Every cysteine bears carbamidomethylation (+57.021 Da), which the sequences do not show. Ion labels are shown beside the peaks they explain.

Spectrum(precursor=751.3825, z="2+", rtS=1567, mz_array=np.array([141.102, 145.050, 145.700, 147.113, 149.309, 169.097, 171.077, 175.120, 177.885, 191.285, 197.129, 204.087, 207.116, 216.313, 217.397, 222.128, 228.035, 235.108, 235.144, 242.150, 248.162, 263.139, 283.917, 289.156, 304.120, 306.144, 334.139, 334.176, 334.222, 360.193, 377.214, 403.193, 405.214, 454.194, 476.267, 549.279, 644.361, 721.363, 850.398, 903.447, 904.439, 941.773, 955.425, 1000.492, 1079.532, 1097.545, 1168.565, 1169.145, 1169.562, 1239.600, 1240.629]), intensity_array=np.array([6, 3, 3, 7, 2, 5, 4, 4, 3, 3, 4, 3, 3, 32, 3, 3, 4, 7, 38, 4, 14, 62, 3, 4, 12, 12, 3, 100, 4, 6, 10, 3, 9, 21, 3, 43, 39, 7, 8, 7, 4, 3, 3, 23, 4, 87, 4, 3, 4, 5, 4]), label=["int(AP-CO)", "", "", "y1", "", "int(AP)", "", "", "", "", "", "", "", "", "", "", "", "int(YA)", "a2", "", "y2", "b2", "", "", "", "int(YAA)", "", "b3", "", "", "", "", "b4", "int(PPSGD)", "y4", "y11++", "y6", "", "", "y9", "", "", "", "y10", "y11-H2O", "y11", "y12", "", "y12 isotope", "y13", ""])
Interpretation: VYAAPPSGDPAVETK, 99%
Mods: none
Monoisotopic mass: 1500.7460 Da
Precursor mass error: +2.9 ppm
Bonds covered: 9 of 14
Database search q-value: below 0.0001
From protein: 14 kDa phosphohistidine phosphatase (PHPT1, Q32PA4)
Location: 27-41
Organism: Bos taurus
Observed mass: 1500.750 Da

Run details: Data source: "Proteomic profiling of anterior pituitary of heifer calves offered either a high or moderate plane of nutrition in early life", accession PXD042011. Sampled organism(s): Bos taurus. The study asks how an enhanced plane of nutrition in early life affects the anterior pituitary proteome of heifer calves. Calves were fed a high or moderate plane of nutrition from 3 to 21 weeks of age. Anterior pituitary tissue was then harvested for label-free proteomics. Sample conditions: material: anterior pituitary; time: 21 weeks of age. Cleavage enzyme: trypsin. Fragmentation: HCD; instrument: Q Exactive HF.